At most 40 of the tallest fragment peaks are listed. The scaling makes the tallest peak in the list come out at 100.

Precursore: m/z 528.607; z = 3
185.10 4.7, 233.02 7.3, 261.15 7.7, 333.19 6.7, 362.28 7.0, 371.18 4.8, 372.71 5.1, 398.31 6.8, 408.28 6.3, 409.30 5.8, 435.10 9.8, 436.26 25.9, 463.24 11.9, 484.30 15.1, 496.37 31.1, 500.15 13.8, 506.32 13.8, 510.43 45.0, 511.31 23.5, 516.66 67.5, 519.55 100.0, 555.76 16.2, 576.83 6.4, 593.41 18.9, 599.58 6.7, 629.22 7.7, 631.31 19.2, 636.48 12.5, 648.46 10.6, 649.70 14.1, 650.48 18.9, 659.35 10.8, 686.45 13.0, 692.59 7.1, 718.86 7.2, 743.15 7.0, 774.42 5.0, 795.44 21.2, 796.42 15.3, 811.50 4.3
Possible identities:
1. [+57.0215]-IRPVISSDYYGKE	long shot, 35%
2. something unlisted	likely, 65%
Fragment ions:
185.10 4.7 "unknown", 233.02 7.3 "unknown", 261.15 7.7 "unknown", 333.19 6.7 "y3", 362.28 7.0 "b6^2+", 371.18 4.8 "unknown", 372.71 5.1 "unknown", 398.31 6.8 "unknown", 408.28 6.3 "unknown", 409.30 5.8 "unknown", 435.10 9.8 "unknown", 436.26 25.9 "unknown", 463.24 11.9 "b8^2+", 484.30 15.1 "unknown", 496.37 31.1 "y4", 500.15 13.8 "unknown", 506.32 13.8 "b4-NH3", 510.43 45.0 "unknown", 511.31 23.5 "unknown", 516.66 67.5 "unknown", 519.55 100.0 "unknown", 555.76 16.2 "unknown", 576.83 6.4 "unknown", 593.41 18.9 "unknown", 599.58 6.7 "unknown", 629.22 7.7 "y11^2+", 631.31 19.2 "unknown", 636.48 12.5 "b5", 648.46 10.6 "unknown", 649.70 14.1 "unknown", 650.48 18.9 "unknown", 659.35 10.8 "y5", 686.45 13.0 "unknown", 692.59 7.1 "unknown", 718.86 7.2 "b12^2+", 743.15 7.0 "unknown", 774.42 5.0 "y6", 795.44 21.2 "unknown", 796.42 15.3 "unknown", 811.50 4.3 "unknown"

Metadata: Source organism: Staphylococcus aureus subsp. aureus str. Newman. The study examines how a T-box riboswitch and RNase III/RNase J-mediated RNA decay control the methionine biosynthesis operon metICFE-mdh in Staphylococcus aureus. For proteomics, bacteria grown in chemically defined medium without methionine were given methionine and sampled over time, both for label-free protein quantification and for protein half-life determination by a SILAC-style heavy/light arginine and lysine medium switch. Experimental condition: strain: Newman; material: cells; medium: chemically defined medium without methionine; treatment: methionine addition after methionine deprivation; dose: 10 mM methionine. Peptides were generated by digestion with trypsin. Expect fragment mass errors of up to 0.5 m/z.